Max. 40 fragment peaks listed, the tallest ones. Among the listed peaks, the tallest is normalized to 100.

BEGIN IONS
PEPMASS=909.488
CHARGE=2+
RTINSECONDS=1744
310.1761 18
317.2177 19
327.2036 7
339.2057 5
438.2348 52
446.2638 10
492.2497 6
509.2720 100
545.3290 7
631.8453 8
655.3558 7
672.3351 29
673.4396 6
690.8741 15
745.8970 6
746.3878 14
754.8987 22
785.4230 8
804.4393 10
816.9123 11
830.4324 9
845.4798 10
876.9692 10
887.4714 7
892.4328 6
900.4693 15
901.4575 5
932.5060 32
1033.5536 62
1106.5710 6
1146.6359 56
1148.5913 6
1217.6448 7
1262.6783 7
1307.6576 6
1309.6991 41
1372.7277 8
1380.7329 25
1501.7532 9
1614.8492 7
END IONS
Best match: (pyro)-QVVQAYLTSGDKVELGK [almost certain, 99%]
Theoretical neutral mass: 1816.9571 Da
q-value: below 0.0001
Protein: Sigma-54 dependent transcriptional regulator, Fis family (MXAN_4899, Q1D2R7)
Location: 95-111
Measured neutral mass: 1816.961 Da
Annotation:
m/z 310.1761: b3
m/z 317.2177: y3
m/z 327.2036: internal-VVQ
m/z 438.2348: b4
m/z 446.2638: y4
m/z 492.2497: b5-NH3
m/z 509.2720: b5
m/z 545.3290: y5
m/z 655.3558: y12++
m/z 672.3351: b6
m/z 690.8741: y13++
m/z 745.8970: y14-H2O++
m/z 746.3878: y14-NH3++
m/z 754.8987: y14++
m/z 785.4230: b7
m/z 804.4393: y15++
m/z 845.4798: y8
m/z 900.4693: precursor-H2O++
m/z 932.5060: y9
m/z 1033.5536: y10
m/z 1146.6359: y11
m/z 1309.6991: y12
m/z 1372.7277: b13
m/z 1380.7329: y13
m/z 1501.7532: b14
m/z 1614.8492: b15

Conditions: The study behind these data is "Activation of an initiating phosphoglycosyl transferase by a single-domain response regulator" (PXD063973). Species: Myxococcus xanthus DK 1622. Conditions of this sample: strain: DK1622 background; material: cells. Digestion protease: trypsin. The measurements used Orbitrap Exploris 480 as the mass spectrometer and HCD for fragmentation.